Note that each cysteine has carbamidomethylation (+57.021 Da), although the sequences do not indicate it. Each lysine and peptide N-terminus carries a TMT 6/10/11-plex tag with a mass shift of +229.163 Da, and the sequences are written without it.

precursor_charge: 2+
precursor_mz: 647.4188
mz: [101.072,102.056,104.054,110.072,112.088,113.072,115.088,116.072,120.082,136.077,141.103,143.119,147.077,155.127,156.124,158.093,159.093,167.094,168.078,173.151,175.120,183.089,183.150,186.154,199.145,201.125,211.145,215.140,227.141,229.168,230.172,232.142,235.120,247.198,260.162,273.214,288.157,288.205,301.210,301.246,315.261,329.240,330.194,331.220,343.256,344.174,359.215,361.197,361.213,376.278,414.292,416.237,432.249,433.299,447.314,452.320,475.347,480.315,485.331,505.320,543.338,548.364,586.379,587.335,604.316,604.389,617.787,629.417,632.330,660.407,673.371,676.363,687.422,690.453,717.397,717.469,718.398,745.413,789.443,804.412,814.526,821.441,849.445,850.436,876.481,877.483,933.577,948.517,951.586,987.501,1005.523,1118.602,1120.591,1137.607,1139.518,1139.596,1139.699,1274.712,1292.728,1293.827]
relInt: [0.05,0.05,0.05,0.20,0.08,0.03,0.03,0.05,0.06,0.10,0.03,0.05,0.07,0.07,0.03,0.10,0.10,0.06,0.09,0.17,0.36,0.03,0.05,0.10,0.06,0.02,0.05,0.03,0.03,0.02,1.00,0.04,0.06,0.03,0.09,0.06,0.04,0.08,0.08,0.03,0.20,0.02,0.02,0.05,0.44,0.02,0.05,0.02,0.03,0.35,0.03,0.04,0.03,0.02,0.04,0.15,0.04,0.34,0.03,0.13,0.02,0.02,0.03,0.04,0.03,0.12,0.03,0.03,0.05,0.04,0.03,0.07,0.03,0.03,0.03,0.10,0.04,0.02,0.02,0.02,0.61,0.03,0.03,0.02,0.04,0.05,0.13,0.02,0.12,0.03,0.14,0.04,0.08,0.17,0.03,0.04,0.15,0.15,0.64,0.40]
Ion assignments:
y1 +K: 376.28
y2 +E: 505.32
y3 +V: 604.39
y4 +L: 717.47
y5 +P: 814.53
y6 +H: 951.59
b1 +L: 343.26
b2 +H: 480.32
b4 +PL: 690.45
y3-H2O: 586.38
y6-H2O: 933.58
a1: 315.26
a2: 452.32
parent: 1293.83
imm. E: 102.06
imm. H: 110.07
cleaved tag: 230.17
Possible sequences:
1. LHPLVEK: near certain
Modified residues: only the fixed ones; Chemical formula: C55[13C]8H106N12[15N]2O14; Intensity explained: 46%; Bond coverage: 6 of 6; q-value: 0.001; Protein's organism: Cupriavidus necator; Residues whose order the peaks leave open: none

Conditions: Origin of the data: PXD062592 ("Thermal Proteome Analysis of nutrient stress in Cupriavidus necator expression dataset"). Biological source: Cupriavidus necator H16. Protein digestion was performed with trypsin. Mass spectrometer: Q Exactive. Note that fragments of known charge are reported as if singly charged.